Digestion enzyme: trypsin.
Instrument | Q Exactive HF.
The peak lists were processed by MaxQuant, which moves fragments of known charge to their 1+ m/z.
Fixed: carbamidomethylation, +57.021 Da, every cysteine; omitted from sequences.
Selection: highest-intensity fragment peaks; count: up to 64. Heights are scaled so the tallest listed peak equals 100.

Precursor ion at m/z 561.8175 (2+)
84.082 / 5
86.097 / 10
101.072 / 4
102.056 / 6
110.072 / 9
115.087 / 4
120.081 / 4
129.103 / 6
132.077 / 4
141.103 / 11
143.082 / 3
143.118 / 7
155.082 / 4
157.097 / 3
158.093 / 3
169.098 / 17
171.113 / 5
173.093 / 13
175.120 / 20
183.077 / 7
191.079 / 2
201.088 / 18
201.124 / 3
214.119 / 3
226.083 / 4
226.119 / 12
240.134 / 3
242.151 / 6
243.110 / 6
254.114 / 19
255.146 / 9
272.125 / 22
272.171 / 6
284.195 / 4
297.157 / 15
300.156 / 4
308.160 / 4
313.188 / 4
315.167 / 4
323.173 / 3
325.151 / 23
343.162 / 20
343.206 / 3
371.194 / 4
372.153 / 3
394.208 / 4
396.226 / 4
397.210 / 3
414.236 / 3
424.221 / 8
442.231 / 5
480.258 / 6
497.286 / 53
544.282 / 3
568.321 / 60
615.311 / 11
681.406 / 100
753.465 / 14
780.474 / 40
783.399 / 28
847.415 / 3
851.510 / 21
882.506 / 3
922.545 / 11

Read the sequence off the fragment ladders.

The neutral mass calculated from the precursor m/z 561.8175 and charge 2+ is 1121.620 Da.

In the y series, reading runs from the C-terminus and begins at water plus a proton (19.018):
y1 175.120: +156.102 = R
y2 272.171: +97.051 = P
y4 497.286: +225.115 = a gap that fits P + Q (order open)
y5 568.321: +71.035 = A
y6 681.406: +113.085 = L/I
y7 780.474: +99.068 = V
y8 851.510: +71.036 = A
y9 922.545: +71.035 = A
Subtracting the last y ion from MH+: 200.08 = a gap that fits A + E (order open)

From a start of one proton (1.007), the b ions read from the N-terminal end:
b2 201.088: +200.081 = a gap that fits A + E (order open)
b3 272.125: +71.037 = A
b4 343.162: +71.037 = A
b5 442.231: +99.069 = V

Combined: [gap 200.081]AAVLA[gap 225.115]PR. These steps give only the mass of each gap. Any L could be I.

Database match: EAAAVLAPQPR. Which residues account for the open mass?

Gap 200.081 -> EA (200.080)
Gap 225.115 -> PQ (225.111)
Whole peptide: calculated 1121.619 Da, measured 1121.620.

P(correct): 99%
Peak labels: 86.097 is imm L/I, 101.072 is imm Q, 102.056 is a1, 115.087 is internal-AA-CO, 141.103 is internal-AP-CO, 143.082 is internal-AA, 143.118 is internal-AV-CO, 158.093 is y1-NH3, 169.098 is internal-AP, 171.113 is internal-AV, 173.093 is a2, 175.120 is y1, 183.077 is b2-H2O, 201.088 is b2, 214.119 is internal-AAA, 226.119 is internal-PQ, 242.151 is internal-AAV, 254.114 is b3-H2O, 255.146 is y2-NH3, 272.125 is b3, 272.171 is y2, 297.157 is internal-APQ, 313.188 is internal-AAAV, 315.167 is a4, 323.173 is internal-PQP, 325.151 is b4-H2O, 343.162 is b4, 394.208 is internal-APQP, 414.236 is a5, 424.221 is b5-H2O, 442.231 is b5, 480.258 is y4-NH3, 497.286 is y4, 568.321 is y5, 681.406 is y6, 780.474 is y7, 851.510 is y8, 922.545 is y9